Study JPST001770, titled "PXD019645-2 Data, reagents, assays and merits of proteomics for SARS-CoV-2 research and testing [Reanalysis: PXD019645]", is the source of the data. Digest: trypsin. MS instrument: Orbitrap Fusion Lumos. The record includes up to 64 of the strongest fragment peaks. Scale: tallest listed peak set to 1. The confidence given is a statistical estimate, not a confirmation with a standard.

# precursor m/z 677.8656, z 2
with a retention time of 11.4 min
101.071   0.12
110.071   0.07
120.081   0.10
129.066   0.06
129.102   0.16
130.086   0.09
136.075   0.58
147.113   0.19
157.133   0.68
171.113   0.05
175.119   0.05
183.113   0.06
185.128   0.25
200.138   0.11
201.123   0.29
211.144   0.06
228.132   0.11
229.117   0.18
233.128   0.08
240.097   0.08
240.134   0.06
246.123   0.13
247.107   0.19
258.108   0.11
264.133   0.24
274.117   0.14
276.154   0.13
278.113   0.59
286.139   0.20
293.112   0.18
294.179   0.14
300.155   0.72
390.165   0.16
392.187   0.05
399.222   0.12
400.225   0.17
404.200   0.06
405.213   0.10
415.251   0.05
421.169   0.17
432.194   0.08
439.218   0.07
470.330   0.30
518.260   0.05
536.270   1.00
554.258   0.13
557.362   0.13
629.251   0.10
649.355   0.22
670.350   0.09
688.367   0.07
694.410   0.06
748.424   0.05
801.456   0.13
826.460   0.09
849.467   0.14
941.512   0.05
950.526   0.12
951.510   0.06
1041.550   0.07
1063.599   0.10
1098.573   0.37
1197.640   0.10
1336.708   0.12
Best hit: QYLTTVIPYEK (very strong)
Mods: none
Elemental formula: C64H99N13O19
Precursor error: -1.0 ppm
Explained intensity: 36%
Backbone bonds with an ion: 9 of 10
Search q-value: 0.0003
Stretches of unproven order: Q1-Y2
Fragment ions:
101.071   0.12 (a1)
110.071   0.07 (?)
120.081   0.10 (?)
129.066   0.06 (?)
129.102   0.16 (y1-H2O)
130.086   0.09 (y1-NH3)
136.075   0.58 (immonium Y)
147.113   0.19 (y1)
157.133   0.68 (?)
171.113   0.05 (?)
175.119   0.05 (?)
183.113   0.06 (?)
185.128   0.25 (?)
200.138   0.11 (?)
201.123   0.29 (?)
211.144   0.06 (?)
228.132   0.11 (?)
229.117   0.18 (?)
233.128   0.08 (?)
240.097   0.08 (?)
240.134   0.06 (?)
246.123   0.13 (?)
247.107   0.19 (?)
258.108   0.11 (?)
264.133   0.24 (a2)
274.117   0.14 (b2-H2O)
276.154   0.13 (y2)
278.113   0.59 (?)
286.139   0.20 (?)
293.112   0.18 (?)
294.179   0.14 (?)
300.155   0.72 (?)
390.165   0.16 (internal PYE)
392.187   0.05 (?)
399.222   0.12 (?)
400.225   0.17 (?)
404.200   0.06 (?)
405.213   0.10 (b3)
415.251   0.05 (internal LTTV)
421.169   0.17 (?)
432.194   0.08 (?)
439.218   0.07 (y3)
470.330   0.30 (?)
518.260   0.05 (y4-H2O)
536.270   1.00 (y4)
554.258   0.13 (?)
557.362   0.13 (?)
629.251   0.10 (?)
649.355   0.22 (y5)
670.350   0.09 (?)
688.367   0.07 (b6-H2O)
694.410   0.06 (?)
748.424   0.05 (y6)
801.456   0.13 (b7-H2O)
826.460   0.09 (?)
849.467   0.14 (y7)
941.512   0.05 (?)
950.526   0.12 (y8)
951.510   0.06 (?)
1041.550   0.07 (?)
1063.599   0.10 (y9)
1098.573   0.37 (?)
1197.640   0.10 (?)
1336.708   0.12 (?)